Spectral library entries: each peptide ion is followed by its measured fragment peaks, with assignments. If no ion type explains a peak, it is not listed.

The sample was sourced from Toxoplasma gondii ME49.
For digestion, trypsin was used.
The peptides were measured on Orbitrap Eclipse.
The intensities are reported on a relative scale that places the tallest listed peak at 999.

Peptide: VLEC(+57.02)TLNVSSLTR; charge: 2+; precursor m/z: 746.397
* (133.043, 389) = immonium C(cam)
* (175.119, 441) = y1
* (185.165, 655) = a2
* (213.160, 508) = b2
* (476.286, 222) = y4
* (563.317, 750) = y5
* (662.382, 345) = y6
* (716.374, 580) = b6
* (776.429, 857) = y7
* (889.511, 706) = y8
* (990.554, 825) = y9
* (1150.585, 947) = y10
* (1261.603, 211) = y11-H2O
* (1279.636, 999) = y11
ID confidence: very high

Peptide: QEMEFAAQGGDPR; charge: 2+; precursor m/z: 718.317
* (104.052, 45) = immonium M
* (175.119, 111) = y1
* (230.113, 77) = a2
* (240.098, 52) = b2-H2O
* (241.081, 29) = b2-NH3
* (255.145, 34) = y2-NH3
* (258.109, 86) = b2
* (261.090, 91) = internal-EM
* (272.172, 999) = y2
* (372.123, 121) = b3-NH3
* (501.171, 49) = b4-NH3
* (501.245, 69) = y5
* (648.235, 56) = b5-NH3
* (700.340, 104) = y7
* (709.322, 44) = precursor-H2O++
* (771.378, 138) = y8
* (918.450, 86) = y9
* (1047.492, 44) = y10
* (1146.454, 135) = b11-H2O
* (1178.525, 79) = y11
ID confidence: very high

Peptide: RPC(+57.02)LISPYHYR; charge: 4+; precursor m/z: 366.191
* (110.071, 216) = immonium H
* (112.087, 64) = immonium R-NH3
* (133.043, 106) = immonium C(cam)
* (136.076, 230) = immonium Y
* (157.097, 232) = internal-SP-CO
* (158.092, 57) = y1-NH3
* (173.129, 146) = internal-IS-CO
* (175.119, 338) = y1
* (183.113, 80) = internal-IS-H2O
* (185.092, 150) = internal-SP
* (201.123, 668) = internal-IS
* (207.600, 457) = b3++
* (233.129, 281) = internal-PY-CO
* (236.151, 55) = b2-H2O
* (237.135, 73) = b2-NH3
* (238.124, 195) = y3++
* (254.161, 713) = b2
* (261.123, 64) = internal-PY
* (273.135, 106) = internal-YH-CO
* (301.130, 230) = internal-YH
* (319.656, 149) = y4++
* (321.157, 76) = y2-NH3
* (338.183, 306) = y2
* (368.183, 708) = y5++
* (386.197, 158) = a3
* (398.182, 79) = internal-PYH
* (402.694, 66) = y6-H2O++
* (411.699, 327) = y6++
* (414.192, 810) = b3
* (458.216, 148) = y3-NH3
* (475.242, 893) = y3
* (499.282, 716) = a4
* (527.276, 429) = b4
* (621.279, 68) = y4-NH3
* (638.305, 999) = y4
* (718.330, 51) = y5-NH3
* (735.357, 613) = y5
* (822.388, 294) = y6
ID confidence: very high

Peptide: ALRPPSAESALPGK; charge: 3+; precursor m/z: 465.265
* (102.055, 151) = immonium E
* (129.102, 479) = y1-H2O
* (130.086, 128) = y1-NH3
* (147.113, 245) = y1
* (157.133, 340) = a2
* (185.129, 183) = b2
* (204.134, 145) = y2
* (301.188, 999) = y3
* (341.229, 100) = b3
* (414.272, 152) = y4
* (438.284, 74) = b4
* (572.341, 178) = y6
* (604.356, 167) = b6-H2O
* (605.336, 84) = y12++
* (622.367, 198) = b6
* (665.409, 146) = a7
* (693.407, 297) = b7
* (891.475, 109) = b9-H2O
* (909.473, 82) = b9
ID confidence: very high

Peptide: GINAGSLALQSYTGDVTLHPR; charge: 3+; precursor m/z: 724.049
* (136.075, 483) = immonium Y
* (143.118, 868) = a2
* (158.092, 199) = y1-NH3
* (171.113, 275) = b2
* (175.119, 75) = y1
* (185.129, 80) = internal-LA
* (186.087, 192) = internal-NA
* (240.135, 167) = internal-GSL-H2O
* (242.151, 99) = internal-LQ
* (258.145, 100) = internal-GSL
* (272.171, 524) = y2
* (285.157, 466) = b3
* (311.174, 101) = internal-LQS-H2O
* (329.183, 184) = internal-LQS
* (356.195, 92) = b4
* (409.232, 317) = y3
* (522.315, 84) = y4
* (623.361, 284) = y5
* (678.340, 118) = y12-H2O++
* (678.838, 144) = y12-NH3++
* (687.347, 98) = y12++
* (722.432, 294) = y6
* (743.887, 134) = y13++
* (779.410, 168) = y14++
* (837.459, 105) = y7
* (894.482, 545) = y8
* (907.972, 139) = y17++
* (908.480, 275) = b10-NH3
* (995.529, 717) = y9
* (1000.513, 144) = y19++
* (1158.594, 438) = y10
* (1228.606, 85) = y11-NH3
* (1245.626, 999) = y11
* (1356.662, 198) = y12-NH3
* (1373.683, 438) = y12
* (1486.770, 216) = y13
* (1557.804, 115) = y14
ID confidence: very high

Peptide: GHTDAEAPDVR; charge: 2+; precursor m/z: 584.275
* (110.070, 420) = immonium H
* (112.086, 99) = immonium R-NH3
* (167.092, 271) = a2
* (175.118, 468) = y1
* (195.087, 673) = b2
* (274.186, 999) = y2
* (296.135, 222) = b3
* (757.379, 234) = y7
* (872.412, 416) = y8
* (973.458, 817) = y9
ID confidence: very high